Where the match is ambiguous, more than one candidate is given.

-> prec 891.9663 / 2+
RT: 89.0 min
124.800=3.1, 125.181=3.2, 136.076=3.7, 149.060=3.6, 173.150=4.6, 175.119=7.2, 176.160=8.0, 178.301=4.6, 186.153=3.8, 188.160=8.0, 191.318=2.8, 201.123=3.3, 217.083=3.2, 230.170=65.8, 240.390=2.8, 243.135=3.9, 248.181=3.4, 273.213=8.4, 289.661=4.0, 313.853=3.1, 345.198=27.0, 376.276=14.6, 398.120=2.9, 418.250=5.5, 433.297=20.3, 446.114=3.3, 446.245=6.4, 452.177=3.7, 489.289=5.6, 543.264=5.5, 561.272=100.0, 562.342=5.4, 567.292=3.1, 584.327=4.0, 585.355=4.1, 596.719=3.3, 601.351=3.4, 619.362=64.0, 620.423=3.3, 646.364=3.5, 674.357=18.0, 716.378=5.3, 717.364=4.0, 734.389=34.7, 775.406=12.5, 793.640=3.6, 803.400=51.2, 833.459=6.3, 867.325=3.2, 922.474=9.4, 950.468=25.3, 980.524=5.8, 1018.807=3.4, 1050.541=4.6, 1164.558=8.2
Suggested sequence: (+229.16)-DTDLEFVDGEGK(+229.16), 99%
Molecular formula: C72[13C]8H125N15[15N]2O28 | Theoretical neutral mass: 1781.9089 Da | Precursor error: +5.1 ppm | Bonds covered: 11 of 11 | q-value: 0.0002 | Observed mass: 1781.918 Da | Residues whose order the peaks leave open: none
Annotation: 217.083 is internal-TD | 230.170 is whole tag | 243.135 is internal-LE | 345.198 is b1 | 376.276 is y1 | 418.250 is a2 | 433.297 is y2 | 446.245 is b2 | 543.264 is b3-H2O | 561.272 is b3 | 562.342 is y3 | 601.351 is y4-H2O | 619.362 is y4 | 646.364 is a4 | 674.357 is b4 | 716.378 is y5-H2O | 717.364 is y5-NH3 | 734.389 is y5 | 775.406 is a5 | 803.400 is b5 | 833.459 is y6 | 922.474 is a6 | 950.468 is b6 | 980.524 is y7 | 1164.558 is b8

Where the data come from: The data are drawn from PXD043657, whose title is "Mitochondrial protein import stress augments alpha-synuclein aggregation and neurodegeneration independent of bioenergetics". Taxonomy: Mus musculus. Sample details: material: spinal cord, Triton X-100 insoluble fraction; extract: 0.5% Triton X-100 insoluble fraction. The digesting enzyme was trypsin. The instrument was Orbitrap Fusion Lumos.